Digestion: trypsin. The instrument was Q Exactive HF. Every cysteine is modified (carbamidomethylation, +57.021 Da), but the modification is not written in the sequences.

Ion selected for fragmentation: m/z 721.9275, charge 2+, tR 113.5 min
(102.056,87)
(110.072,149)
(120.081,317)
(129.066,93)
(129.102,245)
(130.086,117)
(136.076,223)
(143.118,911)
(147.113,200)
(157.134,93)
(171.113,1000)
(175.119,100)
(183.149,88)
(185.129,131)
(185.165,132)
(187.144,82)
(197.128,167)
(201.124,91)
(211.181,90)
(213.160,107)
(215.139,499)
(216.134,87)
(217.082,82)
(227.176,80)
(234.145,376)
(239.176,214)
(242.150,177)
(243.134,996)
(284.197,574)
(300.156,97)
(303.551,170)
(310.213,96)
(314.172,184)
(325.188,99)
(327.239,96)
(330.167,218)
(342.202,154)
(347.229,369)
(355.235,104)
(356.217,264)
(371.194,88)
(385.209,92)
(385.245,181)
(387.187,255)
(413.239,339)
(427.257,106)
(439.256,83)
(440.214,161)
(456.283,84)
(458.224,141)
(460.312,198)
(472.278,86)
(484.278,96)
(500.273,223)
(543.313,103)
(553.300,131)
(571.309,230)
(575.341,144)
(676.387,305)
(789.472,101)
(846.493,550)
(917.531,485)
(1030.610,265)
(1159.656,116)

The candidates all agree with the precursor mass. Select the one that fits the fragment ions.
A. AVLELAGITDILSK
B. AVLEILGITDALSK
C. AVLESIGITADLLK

The answer is AVLELAGITDILSK, option A. Match counts for b and y ions: 14 for A, 9 for B and 7 for C.

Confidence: confident, 99%
Ions assigned:
mz,ion
102.056,imm(E)
129.066,AG internal
129.102,y1-H2O
130.086,y1-NH3
143.118,a2
147.113,y1
157.134,LA-CO internal
171.113,b2
185.129,LA internal
185.165,VL-CO internal
187.144,IT-CO internal
197.128,IT-H2O internal
201.124,LS internal
213.160,VL internal
215.139,IT internal
216.134,y2-H2O
217.082,TD internal
227.176,IL internal
234.145,y2
242.150,LAG internal
243.134,LE internal
284.197,b3
314.172,ELA internal
330.167,ITD internal
342.202,VLE internal
347.229,y3
355.235,LAGI internal
356.217,LEL internal
371.194,ELAG internal
385.245,a4
387.187,GITD internal
413.239,b4
427.257,LELA internal
460.312,y4
575.341,y5
676.387,y6
789.472,y7
846.493,y8
917.531,y9
1030.610,y10
1159.656,y11